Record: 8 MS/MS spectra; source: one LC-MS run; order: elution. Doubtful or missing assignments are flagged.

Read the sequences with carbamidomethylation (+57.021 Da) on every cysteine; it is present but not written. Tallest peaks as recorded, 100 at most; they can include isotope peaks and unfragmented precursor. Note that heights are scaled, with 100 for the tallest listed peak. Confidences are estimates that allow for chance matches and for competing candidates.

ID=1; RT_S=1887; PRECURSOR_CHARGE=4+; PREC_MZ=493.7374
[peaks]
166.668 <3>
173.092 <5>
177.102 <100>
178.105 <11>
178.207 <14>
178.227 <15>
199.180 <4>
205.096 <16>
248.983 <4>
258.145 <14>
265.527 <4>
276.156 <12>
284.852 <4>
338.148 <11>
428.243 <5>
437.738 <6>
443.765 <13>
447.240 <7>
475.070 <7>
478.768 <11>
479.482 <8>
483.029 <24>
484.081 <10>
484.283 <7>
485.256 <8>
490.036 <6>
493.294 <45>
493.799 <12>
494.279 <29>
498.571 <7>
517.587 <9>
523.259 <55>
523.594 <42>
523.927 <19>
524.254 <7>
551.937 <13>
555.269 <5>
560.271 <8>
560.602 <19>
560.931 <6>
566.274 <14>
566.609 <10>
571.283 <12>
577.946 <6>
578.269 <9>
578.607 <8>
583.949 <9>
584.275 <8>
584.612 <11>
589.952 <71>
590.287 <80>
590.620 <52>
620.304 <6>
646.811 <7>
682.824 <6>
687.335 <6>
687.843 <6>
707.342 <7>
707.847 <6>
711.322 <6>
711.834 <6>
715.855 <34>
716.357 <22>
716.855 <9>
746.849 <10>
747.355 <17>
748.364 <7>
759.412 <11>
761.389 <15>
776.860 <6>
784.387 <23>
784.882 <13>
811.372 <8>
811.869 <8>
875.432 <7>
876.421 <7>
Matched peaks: y(2) +EK 276.156, y(6) 747.355, y(7) +Q 875.432, y(9)^2+ +QQ 566.274, y(10)^2+ +K(+114.04) 687.335, y(11)^2+ +G 715.855, y(14)^3+ +AEH 589.952, y(15)^4+ +F 479.482, b(2) +GF 205.096, b(13)^2+ 784.387, b(13)^3+ 523.259, y(2)-H2O 258.145, y(11)-NH3^2+ 707.342, a(2) 177.102, int(AEH) 338.148, a(2) 13C 178.105, b(13)^3+ 13C 523.594, b(13)^3+ 13C2 523.927, y(14)^3+ 13C 590.287, y(14)^3+ 13C2 590.620, y(10)^2+ 13C 687.843, y(11)-NH3^2+ 13C 707.847, y(11)^2+ 13C 716.357, y(11)^2+ 13C2 716.855, y(6) 13C 748.364, b(13)^2+ 13C 784.882
Assignment: GFAEHGK(+114.04)QQQGREEEK
Probability: 99%
PTMs: a diglycine remnant of ubiquitin on K7
Matched intensity: 58%
Protein match: Protein KHNYN (KHNYN, O15037)
Position in protein: 609-624
Precursor neutral mass: 1970.920 Da

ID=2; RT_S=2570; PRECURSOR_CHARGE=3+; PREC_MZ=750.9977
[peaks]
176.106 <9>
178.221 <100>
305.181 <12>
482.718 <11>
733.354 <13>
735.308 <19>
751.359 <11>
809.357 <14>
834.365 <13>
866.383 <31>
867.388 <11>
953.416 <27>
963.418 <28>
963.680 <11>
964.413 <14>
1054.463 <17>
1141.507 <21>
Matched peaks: y(3) +TGK 305.181, y(8) 809.357, y(9) +G 866.383, y(10) +S 953.416, y(11) +T 1054.463, b(6) 735.308, b(8) +VE 963.418, y(9) 13C 867.388, b(8) 13C 964.413
Assignment: TK(+114.04)SCSGVEFSTSGSSNTDTGK
Probability: 90%
PTMs: a diglycine remnant of ubiquitin on K2
Matched intensity: 48%
Protein match: Non-selective voltage-gated ion channel VDAC2 (VDAC2, P45880)
Position in protein: 44-64
Precursor neutral mass: 2249.971 Da

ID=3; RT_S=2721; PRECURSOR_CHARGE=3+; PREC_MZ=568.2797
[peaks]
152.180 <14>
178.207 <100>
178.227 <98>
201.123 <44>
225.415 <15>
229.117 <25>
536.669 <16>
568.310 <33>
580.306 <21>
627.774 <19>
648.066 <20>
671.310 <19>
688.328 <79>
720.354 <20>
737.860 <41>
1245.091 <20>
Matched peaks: y(7) 720.354, y(12)^2+ 688.328, y(13)^2+ +V 737.860, b(2) +DL 229.117, a(2) 201.123
Assignment: DLVPDNSK(+114.04)TADNATK
Probability: 60%
Precursor neutral mass: 1701.817 Da

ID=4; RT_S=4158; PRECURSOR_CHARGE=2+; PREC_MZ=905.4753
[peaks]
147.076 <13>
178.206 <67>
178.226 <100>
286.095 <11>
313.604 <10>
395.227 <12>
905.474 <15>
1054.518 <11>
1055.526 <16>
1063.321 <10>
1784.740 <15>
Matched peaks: y(3) +FTK 395.227, y(9) 1054.518, parent^2+ 905.474
Assignment: LEASK(+114.04)LNESVMVFTK
Probability: 60%
Precursor neutral mass: 1808.936 Da

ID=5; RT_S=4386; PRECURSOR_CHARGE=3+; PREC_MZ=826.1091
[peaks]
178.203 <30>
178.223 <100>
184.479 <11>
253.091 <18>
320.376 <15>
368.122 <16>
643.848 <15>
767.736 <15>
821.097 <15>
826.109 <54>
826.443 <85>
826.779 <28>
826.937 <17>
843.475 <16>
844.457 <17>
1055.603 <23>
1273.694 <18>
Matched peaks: y(6) 843.475, y(10) 1273.694, b(2) +HD 253.091, b(3) +D 368.122, b(13)-H2O^2+ 643.848, parent^3+ 826.109, parent^3+ 13C 826.443, parent^3+ 13C2 826.779
Assignment: HDDPALTLVAGLTSNKPTDK(+114.04)LR
Probability: 55%
Precursor neutral mass: 2475.305 Da

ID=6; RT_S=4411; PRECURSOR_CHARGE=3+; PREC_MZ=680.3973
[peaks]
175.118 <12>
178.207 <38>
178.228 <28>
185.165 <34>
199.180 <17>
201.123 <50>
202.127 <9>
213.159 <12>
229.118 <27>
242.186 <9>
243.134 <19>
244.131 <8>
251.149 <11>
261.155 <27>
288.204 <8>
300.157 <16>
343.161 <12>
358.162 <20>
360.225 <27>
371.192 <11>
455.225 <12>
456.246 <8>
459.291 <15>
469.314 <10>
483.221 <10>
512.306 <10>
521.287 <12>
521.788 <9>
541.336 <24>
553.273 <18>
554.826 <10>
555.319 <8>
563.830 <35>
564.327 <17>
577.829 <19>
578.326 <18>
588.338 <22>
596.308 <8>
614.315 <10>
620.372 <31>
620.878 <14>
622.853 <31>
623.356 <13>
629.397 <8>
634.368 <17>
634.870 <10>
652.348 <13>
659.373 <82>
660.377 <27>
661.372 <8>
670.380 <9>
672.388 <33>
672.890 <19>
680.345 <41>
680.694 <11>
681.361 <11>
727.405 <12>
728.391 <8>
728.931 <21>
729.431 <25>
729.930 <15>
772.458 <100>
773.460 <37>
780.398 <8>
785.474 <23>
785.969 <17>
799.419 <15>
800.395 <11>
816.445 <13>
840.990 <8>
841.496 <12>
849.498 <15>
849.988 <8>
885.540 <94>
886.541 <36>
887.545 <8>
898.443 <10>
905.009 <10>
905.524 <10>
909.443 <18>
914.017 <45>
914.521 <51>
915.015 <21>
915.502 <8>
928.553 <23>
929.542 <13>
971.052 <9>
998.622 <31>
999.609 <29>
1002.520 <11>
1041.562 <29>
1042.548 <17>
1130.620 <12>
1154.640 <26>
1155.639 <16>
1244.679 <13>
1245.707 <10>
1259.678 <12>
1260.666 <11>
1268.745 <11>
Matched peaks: y(2) +NK 261.155, y(3) +V 360.225, y(4) +V 459.291, y(5) +E 588.338, y(6) +A 659.373, y(7) +I 772.458, y(8) +I 885.540, y(9) +I 998.622, b(2) +LK 242.186, b(5) +DAI 541.336, b(6) +E 670.380, b(7) +E 799.419, b(8) +K(+114.04) 1041.562, b(8)^2+ 521.287, b(9) +I 1154.640, b(9)^2+ 577.829, b(10)^2+ +I 634.368, y(2)-NH3 244.131, int(DAI) 300.157, int(K(+114.04)II) 469.314, int(IEEK(+114.04)) 614.315, b(8)^2+ 13C 521.788, b(9)^2+ 13C 578.326, b(10)^2+ 13C 634.870, y(6) 13C 660.377, y(7) 13C 773.460, y(8) 13C 886.541, y(8) 13C2 887.545, b(9) 13C 1155.639
Assignment: LKDAIEEK(+114.04)IIIAEVVNK
Probability: 99%
PTMs: a diglycine remnant of ubiquitin on K8
Matched intensity: 38%
Protein match: Unconventional myosin-Ib (MYO1B, O43795)
Position in protein: 979-995
Precursor neutral mass: 2038.170 Da

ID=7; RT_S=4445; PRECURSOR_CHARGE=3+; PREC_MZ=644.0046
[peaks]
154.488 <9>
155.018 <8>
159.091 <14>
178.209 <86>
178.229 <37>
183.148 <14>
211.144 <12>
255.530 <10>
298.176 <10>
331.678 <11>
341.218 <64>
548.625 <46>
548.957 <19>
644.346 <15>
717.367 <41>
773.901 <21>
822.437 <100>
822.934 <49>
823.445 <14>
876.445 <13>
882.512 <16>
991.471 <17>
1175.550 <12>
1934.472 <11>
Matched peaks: y(3) +PPK 341.218, y(7) 876.445, y(8) +D 991.471, y(11)^2+ +SIK(+114.04) 717.367, y(12)^2+ +L 773.901, y(13)^2+ +P 822.437, y(13)^3+ 548.625, int(LP-CO) 183.148, int(LP) 211.144, int(PLS) 298.176, y(13)^3+ 13C 548.957, y(13)^2+ 13C 822.934
Assignment: (+42.01)-MLPLSIK(+114.04)DDEYKPPK
Probability: 90%
PTMs: acetylation on the N-terminus and a diglycine remnant of ubiquitin on K7
Matched intensity: 62%
Protein match: Zinc transporter 7 (SLC30A7, Q8NEW0)
Position in protein: 1-15
Precursor neutral mass: 1928.992 Da

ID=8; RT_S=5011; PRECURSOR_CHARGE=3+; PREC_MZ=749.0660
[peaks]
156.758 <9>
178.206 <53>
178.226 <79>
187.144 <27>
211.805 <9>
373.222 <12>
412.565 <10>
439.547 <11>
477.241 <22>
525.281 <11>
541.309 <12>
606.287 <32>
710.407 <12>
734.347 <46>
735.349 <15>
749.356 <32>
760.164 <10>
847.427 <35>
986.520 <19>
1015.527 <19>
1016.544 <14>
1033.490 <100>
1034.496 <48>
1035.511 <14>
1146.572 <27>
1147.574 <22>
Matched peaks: y(4) 477.241, y(5) +E 606.287, y(6) +Q 734.347, y(7) +L 847.427, y(9) +GE 1033.490, y(10) +L 1146.572, b(9) 986.520, b(10)-H2O^2+ 541.309, y(6) 13C 735.349, y(9) 13C 1034.496, y(10) 13C 1147.574
Assignment: ASVK(+114.04)AQVTSLLGELQESQSR
Probability: 90%
PTMs: a diglycine remnant of ubiquitin on K4
Matched intensity: 54%
Protein match: NF-kappa-B essential modulator (IKBKG, Q9Y6K9)
Position in protein: 140-159
Precursor neutral mass: 2244.176 Da

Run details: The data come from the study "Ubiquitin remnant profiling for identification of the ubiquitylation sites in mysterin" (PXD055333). Sample origin: Homo sapiens. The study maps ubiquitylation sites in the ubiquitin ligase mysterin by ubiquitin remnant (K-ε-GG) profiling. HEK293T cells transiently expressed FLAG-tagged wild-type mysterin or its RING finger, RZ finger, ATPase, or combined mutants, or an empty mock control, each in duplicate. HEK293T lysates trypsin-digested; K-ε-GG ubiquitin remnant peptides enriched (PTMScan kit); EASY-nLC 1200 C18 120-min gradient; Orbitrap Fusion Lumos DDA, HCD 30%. Sample details: strain: HEK293T; material: cells; genotype: mysterin RZ finger mutant (H4509A) overexpression; extract: K-ε-GG ubiquitin remnant peptide enrichment. Protease for the digest: trypsin. Run on Orbitrap Fusion Lumos, fragmented with HCD.